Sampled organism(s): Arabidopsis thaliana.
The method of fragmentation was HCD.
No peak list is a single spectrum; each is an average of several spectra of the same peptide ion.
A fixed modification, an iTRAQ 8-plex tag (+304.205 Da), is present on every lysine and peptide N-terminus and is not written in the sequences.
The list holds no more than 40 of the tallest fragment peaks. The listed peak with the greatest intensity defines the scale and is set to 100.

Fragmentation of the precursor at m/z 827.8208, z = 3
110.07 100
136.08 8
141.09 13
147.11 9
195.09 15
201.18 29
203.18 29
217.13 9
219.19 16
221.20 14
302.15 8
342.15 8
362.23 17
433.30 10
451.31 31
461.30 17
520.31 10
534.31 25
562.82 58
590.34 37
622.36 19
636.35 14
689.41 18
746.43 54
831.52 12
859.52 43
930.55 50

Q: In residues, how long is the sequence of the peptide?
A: It has 18 residues.

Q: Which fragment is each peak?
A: y1 +K 451.31; b1 +G 362.23; b2 +V 461.30; b3 +E 590.34; b4 +V 689.41; b5 +G 746.43; b6 +L 859.52; b7 +A 930.55; b8++ +H 534.31; b9++ +G 562.82; b10++ +F 636.35; a2 433.30; a6 831.52; int(HG) 195.09; int(GPF) 302.15; int(HGF) 342.15; Imm-H 110.07

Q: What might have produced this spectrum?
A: GVEVGLAHGFFLVGPFVK
Confidence: almost certain